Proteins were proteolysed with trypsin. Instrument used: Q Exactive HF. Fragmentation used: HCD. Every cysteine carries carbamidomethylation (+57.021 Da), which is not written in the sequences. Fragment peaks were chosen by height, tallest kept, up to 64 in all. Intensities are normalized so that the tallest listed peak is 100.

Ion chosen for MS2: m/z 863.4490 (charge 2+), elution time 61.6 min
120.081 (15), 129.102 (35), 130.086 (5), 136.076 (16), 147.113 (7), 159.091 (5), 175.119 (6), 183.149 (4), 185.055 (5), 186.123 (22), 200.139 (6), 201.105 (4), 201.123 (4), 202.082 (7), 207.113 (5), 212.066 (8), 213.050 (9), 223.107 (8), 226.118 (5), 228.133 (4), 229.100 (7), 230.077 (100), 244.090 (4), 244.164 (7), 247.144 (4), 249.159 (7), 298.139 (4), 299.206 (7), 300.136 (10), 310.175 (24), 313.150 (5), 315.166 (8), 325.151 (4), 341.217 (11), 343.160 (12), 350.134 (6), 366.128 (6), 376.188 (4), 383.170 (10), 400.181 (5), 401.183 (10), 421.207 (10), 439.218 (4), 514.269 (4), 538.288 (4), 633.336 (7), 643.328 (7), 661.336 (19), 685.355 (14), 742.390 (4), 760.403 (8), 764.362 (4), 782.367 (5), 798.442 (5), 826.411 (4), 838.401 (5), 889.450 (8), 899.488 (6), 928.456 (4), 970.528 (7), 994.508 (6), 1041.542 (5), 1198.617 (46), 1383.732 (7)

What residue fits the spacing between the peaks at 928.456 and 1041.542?
The separation is 113.086, consistent with leucine or isoleucine (L/I) at residue mass 113.084.

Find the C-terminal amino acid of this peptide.
Residue: lysine (K).

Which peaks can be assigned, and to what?
* 147.113 = y1
* 310.175 = y2
* 439.218 = y3
* 538.288 = y4
* 685.355 = y5
* 798.442 = y6
* 899.488 = y7
* 970.528 = y8
* 1198.617 = y10
* 1383.732 = y12
* 230.077 = b2
* 343.160 = b3
* 400.181 = b4
* 928.456 = b9
* 1041.542 = b10
* 129.102 = y1-H2O
* 130.086 = y1-NH3
* 421.207 = y3-H2O
* 212.066 = b2-H2O
* 213.050 = b2-NH3
* 325.151 = b3-H2O
* 202.082 = a2
* 315.166 = a3
* 186.123 = int GK
* 200.139 = int NI-CO
* 201.105 = int PM-CO
* 228.133 = int NI
* 229.100 = int PM
* 247.144 = int FV
* 299.206 = int IGK
* 300.136 = int PMA
* 376.188 = int FVE
* 401.183 = int PMAT
* 514.269 = int PMATL
* 661.336 = int PMATLF
* 120.081 = imm(F)
* 136.076 = imm(Y)

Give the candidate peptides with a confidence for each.
DNIGKPMATLFVEYK
Match confidence: 99%

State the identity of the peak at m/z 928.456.
It is b9 at m/z 928.456: the first 9 residues (DNIGKPMAT), charge 1+.

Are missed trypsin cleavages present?
None.

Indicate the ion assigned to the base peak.
At m/z 230.077 the ion is b2, which denotes the first 2 residues (DN), charge 1+.

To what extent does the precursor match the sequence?
The mass error is +1.6 ppm, as the calculated m/z is 863.4476.